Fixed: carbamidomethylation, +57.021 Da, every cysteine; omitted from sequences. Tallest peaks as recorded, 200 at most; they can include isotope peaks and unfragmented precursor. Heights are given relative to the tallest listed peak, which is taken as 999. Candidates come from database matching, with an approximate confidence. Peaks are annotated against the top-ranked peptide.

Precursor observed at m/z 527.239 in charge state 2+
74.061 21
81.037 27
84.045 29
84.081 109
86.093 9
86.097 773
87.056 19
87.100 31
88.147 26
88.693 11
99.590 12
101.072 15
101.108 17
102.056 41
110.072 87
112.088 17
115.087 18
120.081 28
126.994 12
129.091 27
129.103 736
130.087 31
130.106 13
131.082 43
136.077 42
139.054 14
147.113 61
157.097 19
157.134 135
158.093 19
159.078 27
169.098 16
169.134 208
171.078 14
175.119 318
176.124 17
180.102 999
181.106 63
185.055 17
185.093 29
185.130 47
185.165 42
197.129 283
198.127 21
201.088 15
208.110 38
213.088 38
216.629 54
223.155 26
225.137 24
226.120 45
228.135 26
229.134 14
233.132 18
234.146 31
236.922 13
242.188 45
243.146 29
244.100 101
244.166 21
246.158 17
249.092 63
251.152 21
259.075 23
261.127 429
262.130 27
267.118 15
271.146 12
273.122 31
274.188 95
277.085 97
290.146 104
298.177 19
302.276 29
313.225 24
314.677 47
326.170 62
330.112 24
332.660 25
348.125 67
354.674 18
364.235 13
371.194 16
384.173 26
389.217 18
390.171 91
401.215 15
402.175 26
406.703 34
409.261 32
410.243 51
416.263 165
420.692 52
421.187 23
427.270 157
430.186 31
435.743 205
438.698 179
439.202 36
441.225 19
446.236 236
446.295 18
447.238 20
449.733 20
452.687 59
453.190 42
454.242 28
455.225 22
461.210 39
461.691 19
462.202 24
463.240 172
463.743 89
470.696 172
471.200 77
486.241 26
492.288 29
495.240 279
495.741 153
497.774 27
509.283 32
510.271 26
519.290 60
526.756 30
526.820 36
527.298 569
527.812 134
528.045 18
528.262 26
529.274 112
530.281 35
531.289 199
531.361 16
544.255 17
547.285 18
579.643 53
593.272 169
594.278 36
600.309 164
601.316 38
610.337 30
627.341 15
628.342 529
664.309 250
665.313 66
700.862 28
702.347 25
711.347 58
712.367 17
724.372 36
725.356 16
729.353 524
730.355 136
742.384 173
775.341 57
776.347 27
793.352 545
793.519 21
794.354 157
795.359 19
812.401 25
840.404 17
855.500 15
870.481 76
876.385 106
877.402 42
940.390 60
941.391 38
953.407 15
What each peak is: 175.119 is y(1); 290.146 is y(2); 389.217 is y(3); 446.236 is y(4); 593.272 is y(5); 664.309 is y(6); 332.660 is y(6)^2; 793.352 is y(7); 940.390 is y(8); 470.696 is y(8)^2; 261.127 is b(2); 390.171 is b(3); 461.210 is b(4); 158.093 is y(1)-NH3; 273.122 is y(2)-NH3; 529.274 is y(5)-CH4SO; 600.309 is y(6)-CH4SO; 729.353 is y(7)-CH4SO; 775.341 is y(7)-H2O; 876.385 is y(8)-CH4SO; 438.698 is y(8)-CH4SO^2; 461.691 is y(8)-H2O^2; 197.129 is b(2)-CH4SO; 326.170 is b(3)-CH4SO; 233.132 is a(2); 495.240 is prec-CH4SO^2; 330.112 is int(M(ox)EA-H2O); 348.125 is int(M(ox)EA); 84.045 is immonium E-H2O; 86.097 is immonium L/I; 102.056 is immonium E; 112.088 is immonium R-NH3; 87.100 is immonium L/I isotope; 176.124 is y(1) isotope; 262.130 is b(2) isotope; 439.202 is y(8)-CH4SO^2 isotope; 447.238 is y(4) isotope; 471.200 is y(8)^2 isotope; 495.741 is prec-CH4SO^2 isotope; 530.281 is y(5)-CH4SO isotope; 594.278 is y(5) isotope; 601.316 is y(6)-CH4SO isotope; 665.313 is y(6) isotope; 730.355 is y(7)-CH4SO isotope; 776.347 is y(7)-H2O isotope; 794.354 is y(7) isotope; 795.359 is y(7) 2nd isotope; 941.391 is y(8) isotope
Rank 1: LM(ox)EAM(ox)GVDR
Confidence in the match: almost certain
Could also be: none close
Molecular formula: C41H72N12O16S2
Theoretical neutral mass: 1052.4631 Da
Matched intensity: 44%
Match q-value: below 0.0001
From protein: ribose-phosphate diphosphokinase (Esi_0252_0005, D7FTL1)
Position in protein: 256-264
Taxon: Ectocarpus siliculosus
Precursor neutral mass: 1052.463 Da
Order not shown by the fragments: none

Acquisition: Species: Ectocarpus siliculosus. Sample conditions: strain: Ec32; material: histones from isolated nuclei; extract: acid-extracted histones, SDS-PAGE gel band, protease digest. Cleavage enzyme: trypsin. Acquisition: HCD on Q Exactive HF-X.